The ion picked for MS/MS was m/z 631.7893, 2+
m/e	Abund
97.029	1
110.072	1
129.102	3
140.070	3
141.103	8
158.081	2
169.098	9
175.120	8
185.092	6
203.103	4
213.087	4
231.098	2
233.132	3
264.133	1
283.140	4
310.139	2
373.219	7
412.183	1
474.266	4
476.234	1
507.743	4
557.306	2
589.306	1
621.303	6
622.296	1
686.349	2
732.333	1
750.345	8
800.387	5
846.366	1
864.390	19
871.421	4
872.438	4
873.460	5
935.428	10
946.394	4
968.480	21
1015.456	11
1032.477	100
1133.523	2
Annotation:
175.120 → y1 +R
373.219 → y3 +PT
474.266 → y4 +T
621.303 → y5 +M[Oxidation]
750.345 → y6 +E
864.390 → y7 +N
935.428 → y8 +A
1032.477 → y9 +P
1133.523 → y10 +T
231.098 → b2 +ET
557.306 → y5-CH4SO
686.349 → y6-CH4SO
732.333 → y6-H2O
800.387 → y7-CH4SO
968.480 → y9-CH4SO
1015.456 → y9-NH3
507.743 → y9-H2O++
213.087 → b2-H2O
310.139 → b3-H2O
203.103 → a2
141.103 → internal PA-CO
169.098 → internal PA
283.140 → internal PAN
412.183 → internal PANE
Proposed peptide: ETPANEM[Oxidation]TPTR (confidence 99%)
Calculated mass: 1261.5609 Da; Bond coverage: 9 of 10; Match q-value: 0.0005; Species: Homo sapiens; Measured neutral mass: 1261.564 Da

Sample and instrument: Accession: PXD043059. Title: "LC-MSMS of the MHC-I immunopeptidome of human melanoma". This sample is of Homo sapiens origin. Experimental condition: extract: MHC class I immunoprecipitated peptides. Data were acquired on peptides that had not been treated with a protease. Acquisition was done on orbitrap.